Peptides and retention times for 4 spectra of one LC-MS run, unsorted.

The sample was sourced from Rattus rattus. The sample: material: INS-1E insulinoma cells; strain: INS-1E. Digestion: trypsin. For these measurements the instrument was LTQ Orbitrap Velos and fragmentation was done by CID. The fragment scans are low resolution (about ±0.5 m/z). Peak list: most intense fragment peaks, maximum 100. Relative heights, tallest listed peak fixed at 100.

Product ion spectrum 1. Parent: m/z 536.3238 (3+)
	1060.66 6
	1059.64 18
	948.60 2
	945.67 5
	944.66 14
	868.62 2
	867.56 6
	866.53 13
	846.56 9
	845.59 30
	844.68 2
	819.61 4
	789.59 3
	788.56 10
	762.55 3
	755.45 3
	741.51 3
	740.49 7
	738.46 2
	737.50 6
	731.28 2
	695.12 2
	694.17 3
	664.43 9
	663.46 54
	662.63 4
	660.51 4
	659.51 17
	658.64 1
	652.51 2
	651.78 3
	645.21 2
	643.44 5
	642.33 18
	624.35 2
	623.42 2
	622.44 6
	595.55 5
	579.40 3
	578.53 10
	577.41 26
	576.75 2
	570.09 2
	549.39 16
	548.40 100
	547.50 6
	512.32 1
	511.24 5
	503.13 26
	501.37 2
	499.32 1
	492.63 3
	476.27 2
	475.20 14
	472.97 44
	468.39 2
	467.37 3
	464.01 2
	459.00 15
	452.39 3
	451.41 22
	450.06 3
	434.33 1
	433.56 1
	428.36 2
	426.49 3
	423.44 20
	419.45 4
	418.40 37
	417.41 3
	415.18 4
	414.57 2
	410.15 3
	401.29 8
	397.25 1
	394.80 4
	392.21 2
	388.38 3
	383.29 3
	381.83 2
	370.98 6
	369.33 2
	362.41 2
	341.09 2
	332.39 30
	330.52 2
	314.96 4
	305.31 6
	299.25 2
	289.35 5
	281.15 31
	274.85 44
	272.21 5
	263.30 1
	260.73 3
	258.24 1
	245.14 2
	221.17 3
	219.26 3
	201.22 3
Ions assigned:
451.41 y1 +K(+304.21)
548.40 y2 +P
274.85 y2(2+)
663.46 y3 +D
332.39 y3(2+)
762.55 y4 +V
819.61 y5 +G
948.60 y6 +E
475.20 y6(2+)
595.55 y8(2+) +LQ
418.40 b1 +(+304.21)-I
659.51 b3 +LQ
788.56 b4 +E
394.80 b4(2+)
845.59 b5 +G
423.44 b5(2+)
944.66 b6 +V
472.97 b6(2+)
1059.64 b7 +D
419.45 b1 M+1
452.39 y1 M+1
549.39 y2 M+1
660.51 b3 M+1
664.43 y3 M+1
789.59 b4 M+1
846.56 b5 M+1
945.67 b6 M+1
1060.66 b7 M+1
Best match: (+304.21)-ILQEGVDPK(+304.21)
ID confidence: 0.99
Recorded at 54.5 min

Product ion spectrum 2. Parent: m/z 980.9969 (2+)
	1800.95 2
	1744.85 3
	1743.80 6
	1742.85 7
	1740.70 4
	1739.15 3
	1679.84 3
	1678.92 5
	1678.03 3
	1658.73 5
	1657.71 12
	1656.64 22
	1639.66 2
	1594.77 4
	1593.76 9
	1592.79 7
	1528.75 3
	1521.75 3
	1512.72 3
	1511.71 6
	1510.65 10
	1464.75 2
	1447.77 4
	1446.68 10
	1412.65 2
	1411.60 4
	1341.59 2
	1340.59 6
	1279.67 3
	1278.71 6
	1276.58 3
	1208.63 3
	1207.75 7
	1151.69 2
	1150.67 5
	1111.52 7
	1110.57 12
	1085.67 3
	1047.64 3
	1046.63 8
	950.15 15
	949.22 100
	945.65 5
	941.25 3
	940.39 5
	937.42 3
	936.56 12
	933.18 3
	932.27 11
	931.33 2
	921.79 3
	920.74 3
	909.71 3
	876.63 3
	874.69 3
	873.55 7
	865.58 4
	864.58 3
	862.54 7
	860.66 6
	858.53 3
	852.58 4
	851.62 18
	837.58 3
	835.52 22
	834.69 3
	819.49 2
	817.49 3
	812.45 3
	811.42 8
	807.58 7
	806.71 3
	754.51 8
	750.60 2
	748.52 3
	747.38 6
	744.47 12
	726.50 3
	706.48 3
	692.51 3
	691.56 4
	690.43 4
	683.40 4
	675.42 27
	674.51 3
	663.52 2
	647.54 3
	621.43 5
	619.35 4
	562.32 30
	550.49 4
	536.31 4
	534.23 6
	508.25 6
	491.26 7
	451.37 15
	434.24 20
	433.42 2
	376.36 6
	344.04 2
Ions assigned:
451.37 y1 +K(+304.21)
550.49 y2 +V
621.43 y3 +A
750.60 y4 +E
851.62 y5 +T
1150.67 y8 +PSD
1207.75 y9 +G
1278.71 y10 +A
376.36 b1 +(+304.21)-A
536.31 b2 +C(+57.02)
683.40 b3 +M(+15.99)
754.51 b4 +A
811.42 b5 +G
1110.57 b8 +PSD
1340.59 b10 +TE
1411.60 b11 +A
1510.65 b12 +V
433.42 y1-18
508.25 a2
726.50 a4
812.45 b5 M+1
852.58 y5 M+1
1111.52 b8 M+1
1151.69 y8 M+1
1208.63 y9 M+1
1279.67 y10 M+1
1341.59 b10 M+1
1412.65 b11 M+1
1511.71 b12 M+1
Best match: (+304.21)-AC(+57.02)M(+15.99)AGPSDTEAVK(+304.21)
ID confidence: 0.99
Recorded at 19.6 min

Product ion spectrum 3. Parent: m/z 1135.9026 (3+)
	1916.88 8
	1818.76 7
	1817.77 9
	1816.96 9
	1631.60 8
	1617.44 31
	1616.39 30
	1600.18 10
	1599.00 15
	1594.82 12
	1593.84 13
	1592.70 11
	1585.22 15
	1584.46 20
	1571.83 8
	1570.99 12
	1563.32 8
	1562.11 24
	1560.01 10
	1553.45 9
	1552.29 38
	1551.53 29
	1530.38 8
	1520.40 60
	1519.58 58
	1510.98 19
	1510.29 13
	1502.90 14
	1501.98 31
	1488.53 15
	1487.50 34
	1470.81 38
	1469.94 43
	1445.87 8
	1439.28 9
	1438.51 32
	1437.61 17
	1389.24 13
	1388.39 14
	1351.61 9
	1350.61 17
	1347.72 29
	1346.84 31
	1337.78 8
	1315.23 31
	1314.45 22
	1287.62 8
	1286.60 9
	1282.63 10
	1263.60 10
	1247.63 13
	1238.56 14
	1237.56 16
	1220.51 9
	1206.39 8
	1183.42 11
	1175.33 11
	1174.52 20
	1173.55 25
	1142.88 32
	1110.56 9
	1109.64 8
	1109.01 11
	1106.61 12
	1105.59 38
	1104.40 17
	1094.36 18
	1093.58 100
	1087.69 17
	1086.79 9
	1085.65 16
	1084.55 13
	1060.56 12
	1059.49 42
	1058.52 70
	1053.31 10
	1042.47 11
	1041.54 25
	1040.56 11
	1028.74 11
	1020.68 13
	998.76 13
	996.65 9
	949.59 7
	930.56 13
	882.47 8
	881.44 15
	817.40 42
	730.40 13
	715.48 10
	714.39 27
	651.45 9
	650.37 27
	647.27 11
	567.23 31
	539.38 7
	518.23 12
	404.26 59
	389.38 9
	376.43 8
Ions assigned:
389.38 y3 +VDR
518.23 y4 +E
647.27 y5 +E
881.44 y7 +SM(+15.99)
1237.56 y10 +DQI
1350.61 y11 +I
1346.84 y19(2+)
1501.98 y21(2+) +YM(+15.99)
404.26 b1 +(+304.21)-V
567.23 b2 +Y
714.39 b3 +M(+15.99)
1084.55 b6 +PC(+57.02)L
1247.63 b7 +Y
1028.74 b11(2+)
1142.88 b13(2+) +ID
1263.60 b15(2+) +QI
1616.39 b21(2+)
1104.40 y9-18
1220.51 y10-17
1337.78 y19-18(2+)
376.43 a1
539.38 a2
715.48 b3 M+1
882.47 y7 M+1
1238.56 y10 M+1
1351.61 y11 M+1
Best match: (+304.21)-VYM(+15.99)PC(+57.02)LYVYNK(+304.21)IDQISM(+15.99)EEVDR
ID confidence: 0.99
Recorded at 80.3 min

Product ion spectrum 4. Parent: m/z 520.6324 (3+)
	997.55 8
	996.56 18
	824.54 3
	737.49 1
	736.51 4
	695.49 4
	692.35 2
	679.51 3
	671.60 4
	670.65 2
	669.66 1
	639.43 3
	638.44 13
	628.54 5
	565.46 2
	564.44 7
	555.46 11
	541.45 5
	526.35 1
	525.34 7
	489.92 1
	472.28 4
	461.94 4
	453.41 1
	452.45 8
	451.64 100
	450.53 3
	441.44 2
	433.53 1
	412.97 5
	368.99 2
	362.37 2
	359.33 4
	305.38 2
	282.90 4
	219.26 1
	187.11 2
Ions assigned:
564.44 y2 +IK(+304.21)
282.90 y2(2+)
679.51 y3 +D
736.51 y4 +G
461.94 y6(2+) +GE
525.34 b2 +(+304.21)-GY
638.44 b3 +I
695.49 b4 +G
824.54 b5 +E
412.97 b5(2+)
996.56 b7 +GD
555.46 b8(2+) +I
526.35 b2 M+1
565.46 y2 M+1
639.43 b3 M+1
737.49 y4 M+1
997.55 b7 M+1
Best match: (+304.21)-GYIGEGDIK(+304.21)
ID confidence: 0.99
Recorded at 47.6 min